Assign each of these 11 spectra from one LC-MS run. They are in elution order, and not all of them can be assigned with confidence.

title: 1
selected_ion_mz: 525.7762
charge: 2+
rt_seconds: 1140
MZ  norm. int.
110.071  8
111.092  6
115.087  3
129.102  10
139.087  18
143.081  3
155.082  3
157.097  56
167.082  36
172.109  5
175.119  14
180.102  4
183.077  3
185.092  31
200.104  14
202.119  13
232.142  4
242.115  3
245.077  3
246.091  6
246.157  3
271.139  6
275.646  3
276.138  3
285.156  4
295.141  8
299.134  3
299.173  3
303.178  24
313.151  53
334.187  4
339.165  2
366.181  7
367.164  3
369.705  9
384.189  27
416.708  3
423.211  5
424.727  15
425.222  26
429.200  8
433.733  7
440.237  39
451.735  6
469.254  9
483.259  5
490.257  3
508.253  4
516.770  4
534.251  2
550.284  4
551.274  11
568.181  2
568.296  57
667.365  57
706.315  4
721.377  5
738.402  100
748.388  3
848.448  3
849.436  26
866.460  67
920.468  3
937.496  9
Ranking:
1. [+42.0106]-AAQAVQHGAR [80%]
Assignments: 110.071 H immonium; 157.097 a2; 167.082 b2-H2O; 172.109 int. AQ-CO; 175.119 y1; 185.092 b2; 200.104 int. AQ; 246.157 y2; 271.139 int. AQA; 276.138 y5-NH3 2+; 285.156 a3; 295.141 b3-H2O; 299.173 int. QAV; 303.178 y3; 313.151 b3; 334.187 y6 2+; 366.181 b4-H2O; 367.164 b4-NH3; 369.705 y7 2+; 384.189 b4; 423.211 y4-NH3; 425.222 y8-NH3 2+; 433.733 y8 2+; 440.237 y4; 469.254 y9 2+; 483.259 b5; 516.770 precursor-H2O 2+; 551.274 y5-NH3; 568.296 y5; 667.365 y6; 721.377 y7-NH3; 738.402 y7; 849.436 y8-NH3; 866.460 y8; 920.468 y9-NH3; 937.496 y9

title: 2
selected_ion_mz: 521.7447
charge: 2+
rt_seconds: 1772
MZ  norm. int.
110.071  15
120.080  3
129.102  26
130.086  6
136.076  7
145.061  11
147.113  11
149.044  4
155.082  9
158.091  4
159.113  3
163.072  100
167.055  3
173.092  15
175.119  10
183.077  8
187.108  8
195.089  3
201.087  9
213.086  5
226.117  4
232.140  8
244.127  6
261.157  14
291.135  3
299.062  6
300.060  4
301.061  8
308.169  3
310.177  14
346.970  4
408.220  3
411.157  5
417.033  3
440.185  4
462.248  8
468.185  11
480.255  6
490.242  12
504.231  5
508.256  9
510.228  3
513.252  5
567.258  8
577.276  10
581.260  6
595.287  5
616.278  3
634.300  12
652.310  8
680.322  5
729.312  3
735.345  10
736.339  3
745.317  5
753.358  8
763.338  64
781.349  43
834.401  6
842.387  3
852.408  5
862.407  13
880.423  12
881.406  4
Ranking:
1. EALGHSGEVSG [99%]
Monoisotopic mass: 1041.4727 Da; Intensity explained: 60%; Specificity: one end was not made by the enzyme
Assignments: 110.071 H immonium; 145.061 y2-H2O; 159.113 int. VS-CO; 163.072 y2; 173.092 a2; 183.077 b2-H2O; 187.108 int. VS; 195.089 int. GH; 201.087 b2; 244.127 y3-H2O; 480.255 a5; 490.242 b5-H2O; 508.256 b5; 577.276 b6-H2O; 595.287 b6; 634.300 b7-H2O; 652.310 b7; 729.312 y8; 753.358 a8; 763.338 b8-H2O; 781.349 b8; 842.387 y9; 862.407 b9-H2O; 880.423 b9

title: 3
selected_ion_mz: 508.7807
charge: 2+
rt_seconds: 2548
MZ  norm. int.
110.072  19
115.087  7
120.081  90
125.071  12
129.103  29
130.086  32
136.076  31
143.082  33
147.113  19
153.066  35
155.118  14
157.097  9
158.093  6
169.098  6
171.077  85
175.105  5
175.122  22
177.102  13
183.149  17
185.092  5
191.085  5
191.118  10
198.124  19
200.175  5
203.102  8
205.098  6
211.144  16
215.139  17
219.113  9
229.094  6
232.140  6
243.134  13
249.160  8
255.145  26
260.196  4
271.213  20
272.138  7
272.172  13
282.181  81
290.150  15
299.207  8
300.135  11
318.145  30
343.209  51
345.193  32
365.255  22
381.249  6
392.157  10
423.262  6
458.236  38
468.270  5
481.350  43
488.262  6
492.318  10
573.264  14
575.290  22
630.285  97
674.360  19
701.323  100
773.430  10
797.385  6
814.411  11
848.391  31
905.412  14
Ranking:
1. ELVVSAQGGR as its M+1 isotope [90%]
Monoisotopic mass: 1014.5458 Da; Intensity explained: 10%
Assignments: 158.093 y1-NH3; 175.122 y1; 215.139 a2; 232.140 y2; 243.134 b2; 272.138 y3-NH3; 423.262 b4-H2O; 488.262 y5; 575.290 y6; 674.360 y7; 773.430 y8

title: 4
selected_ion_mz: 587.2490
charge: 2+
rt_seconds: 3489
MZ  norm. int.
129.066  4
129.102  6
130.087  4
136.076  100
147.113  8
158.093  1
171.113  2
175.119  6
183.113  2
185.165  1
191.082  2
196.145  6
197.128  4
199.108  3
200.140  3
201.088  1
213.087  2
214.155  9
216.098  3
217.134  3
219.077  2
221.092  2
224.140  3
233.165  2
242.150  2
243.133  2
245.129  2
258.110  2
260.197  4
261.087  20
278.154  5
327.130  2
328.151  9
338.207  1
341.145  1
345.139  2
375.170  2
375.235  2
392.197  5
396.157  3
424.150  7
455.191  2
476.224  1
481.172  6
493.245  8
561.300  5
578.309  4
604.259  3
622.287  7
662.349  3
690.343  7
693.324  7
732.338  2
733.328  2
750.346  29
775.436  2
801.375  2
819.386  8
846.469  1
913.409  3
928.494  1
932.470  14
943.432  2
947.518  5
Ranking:
1. YN[-17.0265]YGAETNMK [70%]
Assignments: 129.066 int. GA; 129.102 y1-H2O; 130.087 y1-NH3; 136.076 Y immonium; 147.113 y1; 201.088 int. AE; 216.098 int. TN; 221.092 int. YG; 258.110 int. GAE; 261.087 b2; 278.154 y2; 327.130 int. ETN-H2O; 345.139 int. ETN; 375.170 y3-NH3; 392.197 y3; 396.157 a3; 424.150 b3; 481.172 b4; 493.245 y4; 622.287 y5; 693.324 y6; 732.338 y7-H2O; 750.346 y7; 913.409 y8

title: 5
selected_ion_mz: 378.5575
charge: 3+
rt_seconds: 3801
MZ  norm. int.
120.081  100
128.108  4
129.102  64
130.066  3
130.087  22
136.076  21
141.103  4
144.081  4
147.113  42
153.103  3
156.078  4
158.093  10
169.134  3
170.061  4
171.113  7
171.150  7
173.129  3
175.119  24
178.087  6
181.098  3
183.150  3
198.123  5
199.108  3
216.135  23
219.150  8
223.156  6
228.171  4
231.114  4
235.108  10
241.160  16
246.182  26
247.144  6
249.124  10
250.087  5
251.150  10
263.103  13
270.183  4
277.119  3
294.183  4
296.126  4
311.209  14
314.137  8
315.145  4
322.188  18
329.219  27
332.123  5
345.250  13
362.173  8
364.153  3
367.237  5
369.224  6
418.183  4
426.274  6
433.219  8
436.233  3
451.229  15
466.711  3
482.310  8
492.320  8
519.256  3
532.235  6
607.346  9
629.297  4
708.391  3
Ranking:
1. SKIPTDFVVK [75%]
Assignments: 120.081 F immonium; 129.102 y1-H2O; 130.087 y1-NH3; 147.113 y1; 173.129 y3 2+; 198.123 b2-H2O; 199.108 b2-NH3; 216.135 b2; 219.150 int. FV-CO; 228.171 y2-H2O; 235.108 int. DF-CO; 246.182 y2; 247.144 int. FV; 263.103 int. DF; 296.126 int. PTD-H2O; 311.209 b3-H2O; 314.137 int. PTD; 329.219 b3; 345.250 y3; 362.173 int. DFV; 364.153 int. TDF; 426.274 b4; 436.233 b8-NH3 2+; 492.320 y4; 607.346 y5; 708.391 y6

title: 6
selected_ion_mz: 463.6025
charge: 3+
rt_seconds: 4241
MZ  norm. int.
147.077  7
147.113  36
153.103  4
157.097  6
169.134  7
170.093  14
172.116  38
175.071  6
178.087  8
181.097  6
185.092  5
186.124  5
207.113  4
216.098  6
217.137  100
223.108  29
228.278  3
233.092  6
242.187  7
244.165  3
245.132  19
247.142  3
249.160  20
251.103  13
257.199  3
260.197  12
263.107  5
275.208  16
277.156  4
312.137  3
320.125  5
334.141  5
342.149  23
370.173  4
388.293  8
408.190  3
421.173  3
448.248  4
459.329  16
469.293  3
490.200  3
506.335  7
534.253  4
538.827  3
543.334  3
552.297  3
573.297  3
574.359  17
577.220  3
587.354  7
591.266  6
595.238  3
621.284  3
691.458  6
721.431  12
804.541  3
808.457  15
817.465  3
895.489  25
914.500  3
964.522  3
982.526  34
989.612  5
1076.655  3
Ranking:
1. GGTPSGQLK[+57.0215]FVLK [40%]
Assignments: 147.113 y1; 216.098 b3; 242.187 y2-H2O; 260.197 y2; 506.335 y4; 538.827 y9 2+; 587.354 y10 2+; 691.458 y5; 804.541 y6; 989.612 y8; 1076.655 y9

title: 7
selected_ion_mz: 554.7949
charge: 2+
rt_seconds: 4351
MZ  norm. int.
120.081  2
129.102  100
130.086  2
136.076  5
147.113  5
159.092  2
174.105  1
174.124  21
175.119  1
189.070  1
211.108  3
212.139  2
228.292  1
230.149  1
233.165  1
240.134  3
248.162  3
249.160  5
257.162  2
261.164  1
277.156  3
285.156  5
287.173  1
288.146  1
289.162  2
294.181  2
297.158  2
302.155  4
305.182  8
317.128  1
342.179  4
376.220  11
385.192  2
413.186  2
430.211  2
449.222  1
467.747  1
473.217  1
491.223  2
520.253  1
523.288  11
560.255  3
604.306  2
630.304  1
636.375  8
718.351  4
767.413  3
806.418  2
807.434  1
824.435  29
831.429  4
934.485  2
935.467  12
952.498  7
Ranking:
1. [+57.0215]-VQGMLFAGTK [85%]
Monoisotopic mass: 1107.5747 Da; Intensity explained: 74%
Assignments: 120.081 F immonium; 129.102 a1; 130.086 y1-NH3; 147.113 y1; 189.070 int. GM; 230.149 y2-H2O; 248.162 y2; 257.162 a2; 285.156 b2; 287.173 y3-H2O; 302.155 int. GML; 305.182 y3; 317.128 int. QGM; 342.179 b3; 376.220 y4; 430.211 int. QGML; 449.222 int. GMLF; 467.747 y9-H2O 2+; 473.217 b4; 523.288 y5; 636.375 y6; 767.413 y7; 806.418 y8-H2O; 824.435 y8; 934.485 y9-H2O; 935.467 y9-NH3; 952.498 y9

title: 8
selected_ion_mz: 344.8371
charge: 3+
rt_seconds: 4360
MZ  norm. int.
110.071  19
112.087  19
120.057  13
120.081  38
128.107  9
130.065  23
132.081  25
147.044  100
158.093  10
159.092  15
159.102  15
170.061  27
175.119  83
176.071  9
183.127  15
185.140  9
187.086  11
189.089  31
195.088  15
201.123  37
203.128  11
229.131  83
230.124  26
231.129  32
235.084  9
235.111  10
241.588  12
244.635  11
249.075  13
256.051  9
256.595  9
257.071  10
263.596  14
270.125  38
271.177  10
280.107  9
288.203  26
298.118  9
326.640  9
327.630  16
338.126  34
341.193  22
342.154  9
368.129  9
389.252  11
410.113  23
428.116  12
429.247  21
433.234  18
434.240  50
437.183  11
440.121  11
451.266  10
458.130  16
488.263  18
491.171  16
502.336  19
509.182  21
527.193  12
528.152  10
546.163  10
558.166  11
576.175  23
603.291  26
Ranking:
1. EWLDFGHK as its M+1 isotope [35%]
Assignments: 110.071 H immonium; 120.081 F immonium; 159.092 W immonium; 244.635 y4 2+; 298.118 b2-H2O; 341.193 y3; 488.263 y4; 603.291 y5

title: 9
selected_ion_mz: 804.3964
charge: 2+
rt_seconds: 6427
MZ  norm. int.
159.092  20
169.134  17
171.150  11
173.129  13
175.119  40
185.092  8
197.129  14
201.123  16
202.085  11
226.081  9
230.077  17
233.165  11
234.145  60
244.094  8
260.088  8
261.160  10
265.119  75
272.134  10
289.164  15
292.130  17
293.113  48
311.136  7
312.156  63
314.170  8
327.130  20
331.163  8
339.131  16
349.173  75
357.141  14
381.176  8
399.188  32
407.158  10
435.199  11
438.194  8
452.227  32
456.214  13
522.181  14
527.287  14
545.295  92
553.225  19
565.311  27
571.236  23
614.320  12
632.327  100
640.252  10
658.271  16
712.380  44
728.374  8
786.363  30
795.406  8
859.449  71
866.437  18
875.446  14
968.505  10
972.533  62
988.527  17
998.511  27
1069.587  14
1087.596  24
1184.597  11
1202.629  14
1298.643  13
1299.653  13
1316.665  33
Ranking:
1. YENDLLFFIYNR as its M+1 isotope [90%]
Monoisotopic mass: 1605.7827 Da; Intensity explained: 30%
Assignments: 175.119 y1; 265.119 a2; 272.134 y2-NH3; 289.164 y2; 293.113 b2; 407.158 b3; 435.199 y3-NH3; 452.227 y3; 522.181 b4; 565.311 y4; 712.380 y5; 859.449 y6; 972.533 y7

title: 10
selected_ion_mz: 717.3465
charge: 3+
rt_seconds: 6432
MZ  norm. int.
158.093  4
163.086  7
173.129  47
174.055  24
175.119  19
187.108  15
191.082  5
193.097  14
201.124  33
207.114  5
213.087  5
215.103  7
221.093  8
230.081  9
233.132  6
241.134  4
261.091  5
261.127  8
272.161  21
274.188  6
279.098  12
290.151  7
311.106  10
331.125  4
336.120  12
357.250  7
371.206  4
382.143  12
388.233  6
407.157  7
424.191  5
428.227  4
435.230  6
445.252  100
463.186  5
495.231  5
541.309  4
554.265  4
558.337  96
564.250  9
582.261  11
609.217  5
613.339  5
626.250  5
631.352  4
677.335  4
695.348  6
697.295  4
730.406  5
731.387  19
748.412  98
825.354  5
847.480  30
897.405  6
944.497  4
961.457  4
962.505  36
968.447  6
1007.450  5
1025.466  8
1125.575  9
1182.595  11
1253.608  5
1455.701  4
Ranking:
1. SLAYM[+15.9949]LSDAGYDVW[+3.9949]LGNVR [90%]
Monoisotopic mass: 2149.0150 Da; Intensity explained: 87%
Assignments: 158.093 y1-NH3; 173.129 a2; 175.119 y1; 187.108 int. DV-CO; 193.097 int. GY-CO; 201.124 b2; 215.103 int. DV; 221.093 int. GY; 233.132 int. M[+15.9949]L-CO; 261.127 int. M[+15.9949]L; 272.161 b3; 274.188 y2; 279.098 int. YD; 290.151 int. VW[+3.9949]; 311.106 int. YM[+15.9949]; 331.125 int. SDAG; 336.120 int. GYD; 371.206 y3-NH3; 382.143 int. AYM[+15.9949]; 388.233 y3; 407.157 int. DAGY; 424.191 int. YM[+15.9949]L; 428.227 y4-NH3; 435.230 b4; 445.252 y4; 463.186 int. M[+15.9949]LSD; 495.231 int. LAYM[+15.9949]; 541.309 y5-NH3; 554.265 a5; 558.337 y5; 564.250 b5-H2O; 582.261 b5; 677.335 b6-H2O; 695.348 b6; 731.387 y6-NH3; 748.412 y6; 847.480 y7; 897.405 b8; 944.497 y8-H2O; 962.505 y8; 968.447 b9; 1007.450 b10-H2O; 1025.466 b10; 1125.575 y9; 1182.595 y10; 1455.701 y13

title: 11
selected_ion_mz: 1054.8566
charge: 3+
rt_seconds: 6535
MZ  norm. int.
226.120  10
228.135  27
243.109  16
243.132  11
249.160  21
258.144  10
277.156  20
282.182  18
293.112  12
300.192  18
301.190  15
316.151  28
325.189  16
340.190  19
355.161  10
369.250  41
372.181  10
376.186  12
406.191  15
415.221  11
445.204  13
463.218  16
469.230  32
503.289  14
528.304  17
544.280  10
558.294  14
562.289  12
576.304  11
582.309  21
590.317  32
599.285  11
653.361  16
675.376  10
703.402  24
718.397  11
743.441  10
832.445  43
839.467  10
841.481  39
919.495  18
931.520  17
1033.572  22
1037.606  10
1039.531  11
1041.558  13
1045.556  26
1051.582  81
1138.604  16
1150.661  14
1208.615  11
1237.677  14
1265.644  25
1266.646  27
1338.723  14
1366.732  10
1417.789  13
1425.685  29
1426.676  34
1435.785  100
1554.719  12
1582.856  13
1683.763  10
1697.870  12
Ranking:
1. NLPIEEIAKEEVLEEC[+57.0215]GYNVELSNLEK as its M+1 isotope [98%]
Monoisotopic mass: 3160.5486 Da; Intensity explained: 30%
Assignments: 228.135 b2; 258.144 y2-H2O; 325.189 b3; 340.190 int. PIE; 372.181 int. IEE; 469.230 int. PIEE; 503.289 y4; 590.317 y5; 703.402 y6; 832.445 y7; 931.520 y8; 1045.556 y9; 1208.615 y10; 1265.644 y11; 1266.646 y11 13C; 1425.685 y12; 1554.719 y13; 1683.763 y14

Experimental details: The sample was sourced from Bombyx mori. Cryo-milled whole animals lysed in LDS/DTT, short NuPAGE gel run, in-gel trypsin digestion, C18 StageTips; 50 cm C18 nanoLC, Orbitrap Exploris 480, positive mode, top-20 DDA; MaxQuant LFQ. The sample: material: whole animal; time: egg, freshly laid (white); stage: egg. The digestion used trypsin. The instrument was Orbitrap Exploris 480, and the fragmentation method was HCD.